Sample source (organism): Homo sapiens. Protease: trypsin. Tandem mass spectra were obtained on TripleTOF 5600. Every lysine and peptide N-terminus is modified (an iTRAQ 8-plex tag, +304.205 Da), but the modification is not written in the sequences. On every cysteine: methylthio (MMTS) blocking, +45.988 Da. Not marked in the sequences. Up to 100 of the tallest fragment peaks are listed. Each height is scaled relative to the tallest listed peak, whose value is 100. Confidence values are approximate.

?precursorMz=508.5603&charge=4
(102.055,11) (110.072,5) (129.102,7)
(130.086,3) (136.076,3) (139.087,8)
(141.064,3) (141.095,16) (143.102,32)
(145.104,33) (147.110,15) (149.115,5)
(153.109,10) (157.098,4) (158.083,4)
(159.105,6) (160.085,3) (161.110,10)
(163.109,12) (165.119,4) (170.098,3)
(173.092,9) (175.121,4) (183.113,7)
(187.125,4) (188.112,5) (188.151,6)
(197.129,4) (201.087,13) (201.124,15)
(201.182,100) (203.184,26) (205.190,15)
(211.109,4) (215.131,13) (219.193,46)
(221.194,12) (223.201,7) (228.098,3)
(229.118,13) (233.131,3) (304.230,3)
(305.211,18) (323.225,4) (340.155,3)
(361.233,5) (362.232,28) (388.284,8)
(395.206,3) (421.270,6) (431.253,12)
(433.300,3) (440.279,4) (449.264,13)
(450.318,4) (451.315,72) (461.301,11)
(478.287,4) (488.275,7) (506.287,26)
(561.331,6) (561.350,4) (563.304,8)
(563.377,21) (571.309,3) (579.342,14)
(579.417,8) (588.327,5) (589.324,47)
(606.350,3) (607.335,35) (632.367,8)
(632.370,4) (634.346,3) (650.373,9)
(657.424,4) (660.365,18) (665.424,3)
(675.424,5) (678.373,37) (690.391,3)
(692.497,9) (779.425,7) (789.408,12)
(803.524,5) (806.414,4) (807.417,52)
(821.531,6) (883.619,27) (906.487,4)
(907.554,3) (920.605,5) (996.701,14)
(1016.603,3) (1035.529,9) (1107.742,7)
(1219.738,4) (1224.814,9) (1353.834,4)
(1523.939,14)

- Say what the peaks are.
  {"451.315": "y1 +K", "883.619": "y2 +K", "996.701": "y3 +L", "563.377": "y4++ +E", "1224.814": "y5 +V", "362.232": "b1 +G", "449.264": "b2 +S", "506.287": "b3 +G", "607.335": "b4 +T", "678.373": "b5 +A", "807.417": "b6 +E", "906.487": "b7 +V", "1035.529": "b8 +E", "1107.742": "y4-H2O", "431.253": "b2-H2O", "488.275": "b3-H2O", "589.324": "b4-H2O", "660.365": "b5-H2O", "789.408": "b6-H2O", "421.270": "a2", "478.287": "a3", "579.342": "a4", "650.373": "a5", "779.425": "a6", "102.055": "Imm-E", "305.211": "cleaved tag"}

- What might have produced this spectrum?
  GSGTAEVELKK
ID confidence: 99%

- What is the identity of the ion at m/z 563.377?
  It is y4++ at m/z 563.377: the last 4 residues (ELKK), charge 2+.